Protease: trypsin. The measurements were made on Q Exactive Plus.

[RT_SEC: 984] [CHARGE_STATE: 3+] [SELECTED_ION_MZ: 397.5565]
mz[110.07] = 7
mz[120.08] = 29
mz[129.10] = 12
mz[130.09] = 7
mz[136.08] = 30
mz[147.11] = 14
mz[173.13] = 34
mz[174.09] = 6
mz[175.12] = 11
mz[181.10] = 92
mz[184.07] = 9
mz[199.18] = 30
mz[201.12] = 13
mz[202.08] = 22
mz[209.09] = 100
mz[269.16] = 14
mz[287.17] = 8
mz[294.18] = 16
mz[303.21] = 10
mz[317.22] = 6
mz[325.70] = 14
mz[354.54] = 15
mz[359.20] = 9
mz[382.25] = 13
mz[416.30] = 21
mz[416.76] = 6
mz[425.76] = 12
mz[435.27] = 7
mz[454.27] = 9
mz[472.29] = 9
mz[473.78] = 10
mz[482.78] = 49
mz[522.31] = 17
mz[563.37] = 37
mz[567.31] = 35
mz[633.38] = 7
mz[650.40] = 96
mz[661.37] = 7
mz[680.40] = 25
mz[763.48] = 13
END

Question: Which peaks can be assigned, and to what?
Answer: 147.11 is y1 +K | 303.21 is y2 +R | 416.30 is y3 +L | 563.37 is y4 +F | 650.40 is y5 +S | 325.70 is y5(2+) | 763.48 is y6 +L | 382.25 is y6(2+) | 425.76 is y7(2+) +S | 454.27 is y8(2+) +G | 482.78 is y9(2+) +G | 354.54 is y10(3+) +P | 129.10 is y1-H2O | 130.09 is y1-NH3 | 633.38 is y5-NH3 | 416.76 is y7-H2O(2+) | 473.78 is y9-H2O(2+) | 522.31 is y10-H2O(2+) | 209.09 is b2-H2O | 173.13 is internal SL-CO | 184.07 is internal GGS-H2O | 201.12 is internal SL | 202.08 is internal GGS | 120.08 is F immonium

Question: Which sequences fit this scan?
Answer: EPGGSLSFLRK [0.99]